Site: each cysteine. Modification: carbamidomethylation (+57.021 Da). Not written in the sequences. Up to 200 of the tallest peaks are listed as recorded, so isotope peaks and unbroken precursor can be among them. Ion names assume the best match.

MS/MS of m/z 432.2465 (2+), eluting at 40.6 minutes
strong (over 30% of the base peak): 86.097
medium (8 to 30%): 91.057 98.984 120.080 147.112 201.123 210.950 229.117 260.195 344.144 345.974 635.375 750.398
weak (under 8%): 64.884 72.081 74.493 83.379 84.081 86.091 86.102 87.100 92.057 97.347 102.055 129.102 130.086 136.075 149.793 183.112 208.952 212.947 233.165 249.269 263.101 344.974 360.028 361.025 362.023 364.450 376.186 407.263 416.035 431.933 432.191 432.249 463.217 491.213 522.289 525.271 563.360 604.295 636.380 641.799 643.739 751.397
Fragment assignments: {"84.081": "imm K-NH3", "86.097": "imm L/I", "87.100": "imm L/I M+1", "120.080": "imm F", "129.102": "y1-H2O", "130.086": "y1-NH3", "147.112": "y1", "201.123": "a2", "229.117": "b2", "260.195": "y2", "263.101": "DF internal", "344.144": "DLD internal", "376.186": "LDF internal", "407.263": "y3", "491.213": "DLDF internal", "522.289": "y4", "604.295": "b5", "635.375": "y5", "636.380": "y5 M+1", "750.398": "y6", "751.397": "y6 M+1"}
Call: LDLDFLK
Certainty: almost certain
Lower-ranked matches: none close
Modifications: none; Calculated mass: 862.4800 Da; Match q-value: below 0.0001; Precursor neutral mass: 862.478 Da; Stretches of unproven order: none

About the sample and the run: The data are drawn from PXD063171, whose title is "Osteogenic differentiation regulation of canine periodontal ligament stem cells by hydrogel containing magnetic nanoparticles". The sample originates from Canis lupus lupus. Conditions of this sample: material: periodontal ligament stem cells. The protein sample was treated with trypsin for digestion. The measurements were made on Q Exactive.